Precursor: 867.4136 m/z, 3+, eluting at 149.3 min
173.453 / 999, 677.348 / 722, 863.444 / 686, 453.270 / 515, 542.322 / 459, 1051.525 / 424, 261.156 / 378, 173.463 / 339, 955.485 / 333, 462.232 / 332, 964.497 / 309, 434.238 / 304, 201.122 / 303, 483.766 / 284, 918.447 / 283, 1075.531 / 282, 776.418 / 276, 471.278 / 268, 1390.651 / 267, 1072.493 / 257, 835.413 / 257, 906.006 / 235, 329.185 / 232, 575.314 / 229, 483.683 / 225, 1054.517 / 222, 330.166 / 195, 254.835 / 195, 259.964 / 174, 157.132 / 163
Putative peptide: GYAGLLEEEIVDMESTSVSDTINK (prob. 90%)
Chemical formula: C110H178N26O44S | Error: -0.8 ppm | Intensity explained: 43% | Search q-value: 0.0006 | Residues whose order the peaks leave open: G1-L5, E7-I10, V11-E14, S19-I22, N23-K24
Peak identities: 261.156 y2; 329.185 internal-TIN; 330.166 y6-H2O++; 434.238 a5; 462.232 b5; 575.314 b6; 677.348 y6; 776.418 y7; 863.444 y8; 964.497 y9; 1051.525 y10; 1075.531 b10

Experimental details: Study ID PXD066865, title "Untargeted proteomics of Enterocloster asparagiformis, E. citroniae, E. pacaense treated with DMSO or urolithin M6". Sample conditions: material: cell lysate; treatment: vehicle (DMSO); time: 4 h. The peptides result from digestion with trypsin. Source instrument: Orbitrap Fusion.